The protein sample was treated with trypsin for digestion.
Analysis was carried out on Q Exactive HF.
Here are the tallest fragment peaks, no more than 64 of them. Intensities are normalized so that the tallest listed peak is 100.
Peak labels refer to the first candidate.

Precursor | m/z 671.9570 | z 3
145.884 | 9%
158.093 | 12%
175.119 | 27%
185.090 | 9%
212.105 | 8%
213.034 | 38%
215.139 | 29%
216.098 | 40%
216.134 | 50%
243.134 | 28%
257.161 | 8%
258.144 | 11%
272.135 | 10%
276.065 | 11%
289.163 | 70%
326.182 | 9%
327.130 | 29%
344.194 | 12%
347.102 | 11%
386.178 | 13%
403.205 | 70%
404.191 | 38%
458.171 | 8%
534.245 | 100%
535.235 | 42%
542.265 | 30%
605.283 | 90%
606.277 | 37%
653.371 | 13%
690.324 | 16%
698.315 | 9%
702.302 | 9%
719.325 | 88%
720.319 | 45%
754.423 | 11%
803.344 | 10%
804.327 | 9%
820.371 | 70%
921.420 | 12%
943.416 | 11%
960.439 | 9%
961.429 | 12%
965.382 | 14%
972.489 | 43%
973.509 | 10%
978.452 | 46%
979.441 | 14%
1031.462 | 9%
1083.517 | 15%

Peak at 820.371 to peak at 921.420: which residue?
Gap of 101.049 observed, consistent with residue mass 101.048 for threonine (T).

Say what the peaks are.
y(1) +R (175.119), y(3) +GG (289.163), y(4) +N (403.205), y(5) +M (534.245), y(6) +A (605.283), y(7) +N (719.325), y(8) +T (820.371), y(9) +T (921.420), b(2) +SK (216.134), b(3) +Q (344.194), b(6) +TNM (690.324), b(8) +C(+57.02)D (965.382), y(1)-NH3 (158.093), y(3)-NH3 (272.135), y(4)-NH3 (386.178), y(7)-NH3 (702.302), y(8)-NH3 (803.344), y(10)-H2O (960.439), y(11)-H2O (1031.462), b(3)-H2O (326.182), internal-TN (216.098), internal-KQ (257.161), internal-C(+57.02)D (276.065), internal-C(+57.02)DA (347.102)

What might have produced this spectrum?
SKQTNMC(+57.02)DAGTTNAMNGGR
Match confidence: 99%

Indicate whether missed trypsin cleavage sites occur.
Cleavage was missed after K2, for a total of 1.

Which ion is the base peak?
Peak at m/z 534.245, assigned y(5): the last 5 residues (MNGGR), charge 1+.

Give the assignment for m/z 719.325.
m/z 719.325 represents y(7), namely the last 7 residues (NAMNGGR), charge 1+.